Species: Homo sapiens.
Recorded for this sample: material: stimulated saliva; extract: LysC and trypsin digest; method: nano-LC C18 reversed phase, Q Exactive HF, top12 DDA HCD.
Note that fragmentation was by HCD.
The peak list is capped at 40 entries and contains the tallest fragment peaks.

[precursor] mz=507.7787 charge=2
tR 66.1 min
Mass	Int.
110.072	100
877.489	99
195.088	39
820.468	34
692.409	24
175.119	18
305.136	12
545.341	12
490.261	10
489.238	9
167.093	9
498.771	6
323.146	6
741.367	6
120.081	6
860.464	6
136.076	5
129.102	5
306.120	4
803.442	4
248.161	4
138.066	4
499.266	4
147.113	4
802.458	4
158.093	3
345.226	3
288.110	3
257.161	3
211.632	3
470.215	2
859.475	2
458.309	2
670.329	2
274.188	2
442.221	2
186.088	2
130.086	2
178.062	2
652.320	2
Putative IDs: {"HGQFSLAVR": "almost certain"}
Molecular formula: C45H71N15O12
Theoretical neutral mass: 1013.5407 Da
Share of listed intensity explained: 89%
Species: Homo sapiens
Residues the ladder does not order: none
Annotation: 110.072 [immonium H] | 120.081 [immonium F] | 158.093 [y1-NH3] | 167.093 [a2] | 175.119 [y1] | 186.088 [int GQ] | 195.088 [b2] | 257.161 [y2-NH3] | 274.188 [y2] | 305.136 [b3-H2O] | 306.120 [b3-NH3] | 323.146 [b3] | 345.226 [y3] | 442.221 [a4] | 458.309 [y4] | 470.215 [b4] | 498.771 [precursor-H2O 2+] | 499.266 [precursor-NH3 2+] | 545.341 [y5] | 652.320 [b6-H2O] | 670.329 [b6] | 692.409 [y6] | 741.367 [b7] | 802.458 [y7-H2O] | 803.442 [y7-NH3] | 820.468 [y7] | 859.475 [y8-H2O] | 860.464 [y8-NH3] | 877.489 [y8]